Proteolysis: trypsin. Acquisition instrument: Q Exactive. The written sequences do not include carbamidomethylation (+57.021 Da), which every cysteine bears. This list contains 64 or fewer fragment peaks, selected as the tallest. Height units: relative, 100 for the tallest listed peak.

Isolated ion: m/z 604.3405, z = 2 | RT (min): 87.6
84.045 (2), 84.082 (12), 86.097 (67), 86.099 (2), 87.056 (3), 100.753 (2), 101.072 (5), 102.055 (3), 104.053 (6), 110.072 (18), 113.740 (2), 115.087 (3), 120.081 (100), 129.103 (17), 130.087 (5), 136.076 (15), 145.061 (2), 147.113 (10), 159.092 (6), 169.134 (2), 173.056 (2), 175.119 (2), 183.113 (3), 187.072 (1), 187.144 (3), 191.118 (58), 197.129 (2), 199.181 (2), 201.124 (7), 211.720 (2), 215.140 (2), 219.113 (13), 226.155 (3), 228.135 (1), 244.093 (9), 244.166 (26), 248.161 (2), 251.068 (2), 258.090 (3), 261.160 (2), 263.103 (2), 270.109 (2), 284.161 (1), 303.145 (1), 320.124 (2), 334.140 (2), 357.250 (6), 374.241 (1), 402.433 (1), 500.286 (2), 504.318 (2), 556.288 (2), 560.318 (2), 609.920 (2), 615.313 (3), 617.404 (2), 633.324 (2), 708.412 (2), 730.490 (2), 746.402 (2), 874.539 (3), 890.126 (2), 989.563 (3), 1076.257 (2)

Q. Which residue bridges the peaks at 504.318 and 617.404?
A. The step is 113.086; leucine or isoleucine (L/I) has residue mass 113.084 and matches it.

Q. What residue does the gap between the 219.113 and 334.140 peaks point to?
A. Delta = 115.027; match: aspartate (D) (residue mass 115.027).

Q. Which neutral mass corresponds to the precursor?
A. With 1.00728 as the proton mass, (m/z − 1.00728) × 2 = 1206.666 Da.

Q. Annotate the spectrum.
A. {"84.082": "immonium K-17", "86.097": "immonium L/I", "120.081": "immonium F", "129.103": "y1-18", "130.087": "y1-17", "145.061": "int(GS)", "147.113": "y1", "173.056": "int(DG)", "183.113": "int(SI-18)", "191.118": "a2", "201.124": "int(SI)", "219.113": "b2", "226.155": "y2-18", "244.166": "y2", "261.160": "int(LF)", "263.103": "int(FD)", "320.124": "int(FDG)", "334.140": "b3", "357.250": "y3", "374.241": "int(ILF)", "504.318": "y4", "617.404": "y5", "730.490": "y6", "874.539": "y8", "989.563": "y9"}

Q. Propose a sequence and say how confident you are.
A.
  AFDGSILFLPK - 0.99

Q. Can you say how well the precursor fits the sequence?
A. The calculated m/z comes out at 604.3397, for an error of +1.3 ppm.

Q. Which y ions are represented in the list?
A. y1, y2, y3, y4, y5, y6, y8 and y9.

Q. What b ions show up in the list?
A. b2 and b3.